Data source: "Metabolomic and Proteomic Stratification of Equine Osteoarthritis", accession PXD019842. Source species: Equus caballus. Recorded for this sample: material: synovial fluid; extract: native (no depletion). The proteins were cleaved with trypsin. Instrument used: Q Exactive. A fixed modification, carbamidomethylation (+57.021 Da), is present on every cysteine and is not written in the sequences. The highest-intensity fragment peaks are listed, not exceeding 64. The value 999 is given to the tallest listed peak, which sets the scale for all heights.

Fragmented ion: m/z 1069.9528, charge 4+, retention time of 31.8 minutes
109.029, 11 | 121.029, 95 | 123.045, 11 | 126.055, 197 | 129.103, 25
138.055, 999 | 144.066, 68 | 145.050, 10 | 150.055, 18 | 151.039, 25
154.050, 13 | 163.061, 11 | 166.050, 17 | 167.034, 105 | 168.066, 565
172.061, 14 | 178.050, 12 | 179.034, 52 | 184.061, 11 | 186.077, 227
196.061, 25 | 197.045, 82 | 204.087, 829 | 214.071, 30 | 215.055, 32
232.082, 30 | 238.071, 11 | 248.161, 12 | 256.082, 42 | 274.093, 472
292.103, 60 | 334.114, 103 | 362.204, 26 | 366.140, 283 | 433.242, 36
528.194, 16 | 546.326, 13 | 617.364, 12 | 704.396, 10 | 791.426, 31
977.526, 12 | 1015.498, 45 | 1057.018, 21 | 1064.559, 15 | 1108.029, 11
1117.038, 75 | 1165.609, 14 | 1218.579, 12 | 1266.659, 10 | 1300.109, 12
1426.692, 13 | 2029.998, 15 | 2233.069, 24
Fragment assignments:
248.161,y2 +TK
362.204,y3 +N
433.242,y4 +A
546.326,y5 +L
617.364,y6 +A
704.396,y7 +S
791.426,y8 +S
977.526,y10 +SV
1064.559,y11 +S
1165.609,y12 +T
1266.659,y13 +T
1426.692,y14 +C
129.103,y1-18
138.055,ox HexNAc fragment
144.066,ox HexNAc fragment
168.066,ox HexNAc-2H2O
186.077,ox HexNAc-H2O
204.087,ox HexNAc
274.093,ox NeuAc-H2O
292.103,ox NeuAc
366.140,ox HexHexNAc
528.194,ox Hex2HexNAc
1015.498,Y0^2+
1117.038,Y1^2+
1218.579,Y2^2+
2029.998,Y0
2233.069,Y1
Possible identities:
  VKDFN(HexNAc5Hex4NeuAc2)CTTSSVSSALANTK via the M+1 peak (highly likely)
Modified residues: an N-glycan of composition HexNAc5Hex4NeuAc2 on N5; Elemental formula: C170H279N31O93S; Share of listed intensity explained: 80%; Bonds covered: 12 of 18; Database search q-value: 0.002; Source protein: Histidine-rich glycoprotein (hrg, A0A915VF08); Protein positions: 124-142; Organism: Equus caballus; Order not fixed by the main ion series: V1-N5, S10-V11, T18-K19